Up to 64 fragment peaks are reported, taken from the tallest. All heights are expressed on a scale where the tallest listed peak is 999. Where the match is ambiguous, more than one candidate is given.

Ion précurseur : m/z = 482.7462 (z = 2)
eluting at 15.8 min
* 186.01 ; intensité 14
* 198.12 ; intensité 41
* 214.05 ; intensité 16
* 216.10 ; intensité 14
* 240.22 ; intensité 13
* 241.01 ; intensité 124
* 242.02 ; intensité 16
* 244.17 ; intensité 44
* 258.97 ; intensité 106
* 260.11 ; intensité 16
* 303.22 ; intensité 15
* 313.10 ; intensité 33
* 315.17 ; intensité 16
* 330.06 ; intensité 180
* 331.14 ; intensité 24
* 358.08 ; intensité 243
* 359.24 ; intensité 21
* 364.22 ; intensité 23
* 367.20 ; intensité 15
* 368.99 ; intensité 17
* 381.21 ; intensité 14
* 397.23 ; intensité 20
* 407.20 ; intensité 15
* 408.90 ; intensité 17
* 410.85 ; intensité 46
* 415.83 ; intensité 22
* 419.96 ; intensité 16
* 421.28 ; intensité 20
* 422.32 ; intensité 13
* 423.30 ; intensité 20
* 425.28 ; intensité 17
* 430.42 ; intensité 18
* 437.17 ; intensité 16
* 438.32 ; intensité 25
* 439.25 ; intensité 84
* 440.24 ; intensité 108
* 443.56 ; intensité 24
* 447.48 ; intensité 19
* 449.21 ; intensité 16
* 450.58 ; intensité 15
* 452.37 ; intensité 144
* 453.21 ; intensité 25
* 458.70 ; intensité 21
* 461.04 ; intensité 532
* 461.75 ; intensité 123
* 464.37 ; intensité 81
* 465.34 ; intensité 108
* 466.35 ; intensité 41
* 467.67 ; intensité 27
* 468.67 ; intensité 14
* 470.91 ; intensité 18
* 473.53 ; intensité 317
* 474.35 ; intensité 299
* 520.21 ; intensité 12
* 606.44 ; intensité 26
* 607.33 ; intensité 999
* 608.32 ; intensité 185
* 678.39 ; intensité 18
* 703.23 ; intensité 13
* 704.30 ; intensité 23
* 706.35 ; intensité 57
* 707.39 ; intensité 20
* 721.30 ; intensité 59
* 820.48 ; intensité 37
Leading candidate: (+43.01)-TNVPEHPK 0.85
Mods: carbamylation on the N-terminus | Calculated mass: 963.4774 Da | Mass error: +0.5 ppm | Explained intensity: 53% | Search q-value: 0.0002 | Protein: Putative ABC transporter substrate-binding lipoprotein YhfQ (yhfQ, C0SP94) | Position in protein: 43-50 | Taxon: Bacillus subtilis | Observed mass: 963.478 Da | Residues whose order the peaks leave open: P4-H6, P7-K8
Matched peaks: y5 607.33, prec-H2O(2+) 473.53, b3 358.08, y5 isotope 608.32, a3 330.06, b2-H2O 241.01, b2 258.97, b6 721.30, y6 706.35, y7(2+) 410.85, y2 244.17, y7 820.48, b4-NH3 438.32, b6-NH3 704.30, y3-NH3 364.22, b3 isotope 359.24, y6 isotope 707.39

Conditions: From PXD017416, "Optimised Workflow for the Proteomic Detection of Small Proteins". Sample source (organism): Bacillus subtilis subsp. subtilis str. 168. Sample conditions: strain: 168 trp+; material: cells; extract: Lys-C digest; method: LTQ Orbitrap Elite, CID. Fragmentation = CID. Low-resolution MS/MS; allow 0.5 m/z on fragment masses.